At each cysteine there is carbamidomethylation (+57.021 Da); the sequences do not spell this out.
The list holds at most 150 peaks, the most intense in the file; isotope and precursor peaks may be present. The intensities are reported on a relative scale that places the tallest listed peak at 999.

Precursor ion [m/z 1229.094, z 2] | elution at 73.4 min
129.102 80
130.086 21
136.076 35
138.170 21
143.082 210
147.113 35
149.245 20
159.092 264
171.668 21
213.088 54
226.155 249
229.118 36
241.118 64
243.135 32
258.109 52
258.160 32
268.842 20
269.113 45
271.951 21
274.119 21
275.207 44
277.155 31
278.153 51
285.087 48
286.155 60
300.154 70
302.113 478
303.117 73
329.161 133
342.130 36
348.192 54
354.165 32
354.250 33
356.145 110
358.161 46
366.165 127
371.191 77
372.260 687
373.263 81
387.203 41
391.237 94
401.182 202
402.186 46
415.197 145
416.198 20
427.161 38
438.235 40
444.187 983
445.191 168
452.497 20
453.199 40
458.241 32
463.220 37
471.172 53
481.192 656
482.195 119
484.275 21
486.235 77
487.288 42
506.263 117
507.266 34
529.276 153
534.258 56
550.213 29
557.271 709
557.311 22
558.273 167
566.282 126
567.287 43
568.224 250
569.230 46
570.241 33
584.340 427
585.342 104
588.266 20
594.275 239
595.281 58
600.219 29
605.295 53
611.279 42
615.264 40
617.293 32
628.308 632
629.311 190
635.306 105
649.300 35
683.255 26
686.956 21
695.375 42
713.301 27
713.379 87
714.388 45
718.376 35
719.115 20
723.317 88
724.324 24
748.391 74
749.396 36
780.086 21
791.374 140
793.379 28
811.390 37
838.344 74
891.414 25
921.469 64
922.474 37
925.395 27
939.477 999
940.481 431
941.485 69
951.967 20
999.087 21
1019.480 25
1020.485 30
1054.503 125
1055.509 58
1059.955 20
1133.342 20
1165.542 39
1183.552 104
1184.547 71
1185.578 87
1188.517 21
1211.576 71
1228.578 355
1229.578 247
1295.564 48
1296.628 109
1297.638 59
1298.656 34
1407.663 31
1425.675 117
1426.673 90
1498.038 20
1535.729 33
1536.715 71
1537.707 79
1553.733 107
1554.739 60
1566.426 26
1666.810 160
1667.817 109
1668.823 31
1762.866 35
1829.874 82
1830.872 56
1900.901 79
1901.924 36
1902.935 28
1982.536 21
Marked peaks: 147.113: y1 +K; 275.207: y2 +K; 372.260: y3 +P; 487.288: y4 +D; 584.340: y5 +P; 713.379: y6 +E; 939.477: y8 +PE; 1054.503: y9 +D; 1183.552: y10 +E; 1296.628: y11 +I; 1425.675: y12 +E; 1553.733: y13 +Q; 1666.810: y14 +L; 1829.874: y15 +Y; 1900.901: y16 +A; 143.082: b1 +(carb)-V; 329.161: b2 +W; 444.187: b3 +D; 557.271: b4 +I; 628.308: b5 +A; 791.374: b6 +Y; 129.102: y1-H2O; 130.086: y1-NH3; 354.250: y3-H2O; 695.375: y6-H2O; 921.469: y8-H2O; 1165.542: y10-H2O; 1407.663: y12-H2O; 1535.729: y13-H2O; 1536.715: y13-NH3; 529.276: a4; 213.088: int. DP; 226.155: int. PK; 229.118: int. DI; 243.135: int. EI; 258.109: int. QE; 274.119: int. WD-CO; 277.155: int. YL; 300.154: int. DIA; 302.113: int. WD; 342.130: int. EDP; 348.192: int. IAY; 356.145: int. PEE; 358.161: int. IED; 371.191: int. LQE; 415.197: int. WDI; 438.235: int. PDPK; 453.199: int. PEEP; 463.220: int. DIAY; 471.172: int. EDPE; 484.275: int. LQEI; 486.235: int. WDIA; 534.258: int. YLQE; 568.224: int. PEEPD; 136.076: imm Y; 159.092: imm W; 303.117: int. WD 13C; 373.263: y3 13C; 416.198: int. WDI 13C; 445.191: b3 13C; 558.273: b4 13C; 569.230: int. PEEPD 13C; 585.342: y5 13C; 629.311: b5 13C; 714.388: y6 13C; 922.474: y8-H2O 13C; 940.481: y8 13C; 941.485: y8 13C2; 1055.509: y9 13C; 1184.547: y10 13C; 1297.638: y11 13C; 1426.673: y12 13C; 1537.707: y13-NH3 13C; 1554.739: y13 13C; 1667.817: y14 13C; 1668.823: y14 13C2; 1830.872: y15 13C
Peptide candidates:
1) (carb)-VWDIAYLQEIEDPEEPDPKK, secure
Calculated mass: 2456.1747 Da | Intensity explained: 71% | From protein: WD repeat-containing protein 3 (WDR3, Q9UNX4) | Organism: Homo sapiens | Order not shown by the fragments: P13-E14

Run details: The sample analysed here came from Homo sapiens. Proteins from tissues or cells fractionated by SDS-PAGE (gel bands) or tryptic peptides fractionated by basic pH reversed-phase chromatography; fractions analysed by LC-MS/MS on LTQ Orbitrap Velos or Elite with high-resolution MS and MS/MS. Recorded for this sample: clinical group: histologically normal; time: adult; material: CD4+ T cells; extract: basic reversed-phase peptide fractionation; method: basic reversed-phase fractionation, LTQ Orbitrap Elite; fraction: 06. Protein digestion was performed with trypsin. Fragmentation type: HCD.